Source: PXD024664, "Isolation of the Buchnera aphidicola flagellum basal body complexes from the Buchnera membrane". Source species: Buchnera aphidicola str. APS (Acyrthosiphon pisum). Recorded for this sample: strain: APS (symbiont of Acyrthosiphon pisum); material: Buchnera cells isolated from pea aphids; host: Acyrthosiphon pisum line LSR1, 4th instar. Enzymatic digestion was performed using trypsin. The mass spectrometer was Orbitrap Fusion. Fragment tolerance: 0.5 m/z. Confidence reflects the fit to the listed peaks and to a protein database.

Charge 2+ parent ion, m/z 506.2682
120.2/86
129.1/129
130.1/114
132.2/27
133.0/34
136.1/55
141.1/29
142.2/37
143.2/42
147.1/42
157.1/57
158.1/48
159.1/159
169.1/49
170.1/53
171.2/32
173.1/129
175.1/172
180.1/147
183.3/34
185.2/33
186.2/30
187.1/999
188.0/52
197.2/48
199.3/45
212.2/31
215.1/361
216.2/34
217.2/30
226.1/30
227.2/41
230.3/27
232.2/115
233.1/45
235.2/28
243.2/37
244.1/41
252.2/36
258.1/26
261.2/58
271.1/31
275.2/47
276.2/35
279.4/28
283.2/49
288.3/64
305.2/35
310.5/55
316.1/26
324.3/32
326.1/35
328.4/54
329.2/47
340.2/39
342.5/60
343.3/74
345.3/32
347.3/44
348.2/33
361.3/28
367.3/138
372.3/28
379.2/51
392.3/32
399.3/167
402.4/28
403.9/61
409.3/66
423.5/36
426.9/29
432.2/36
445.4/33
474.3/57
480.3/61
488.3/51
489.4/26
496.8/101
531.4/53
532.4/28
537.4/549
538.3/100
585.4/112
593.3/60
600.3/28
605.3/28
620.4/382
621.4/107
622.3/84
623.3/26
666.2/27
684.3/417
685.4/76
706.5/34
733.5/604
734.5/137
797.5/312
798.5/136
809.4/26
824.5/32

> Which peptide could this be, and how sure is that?
TIIM(ox)GASFR
ID confidence: 99%

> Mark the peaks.
187.1 a2; 537.4 y5; 684.3 y6; 215.1 b2; 797.5 y7; 175.1 y1; 399.3 y7²⁺; 798.5 y7 13C; 538.3 y5 13C; 120.2 immonium F; 685.4 y6 13C; 480.3 y4; 157.1 y1-H2O; 197.2 b2-H2O; 305.2 y2-NH3

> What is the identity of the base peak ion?
Assignment for m/z 187.1: a2, i.e. the first 2 residues (TI), charge 1+, minus CO.

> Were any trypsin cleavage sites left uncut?
Missed sites: 0.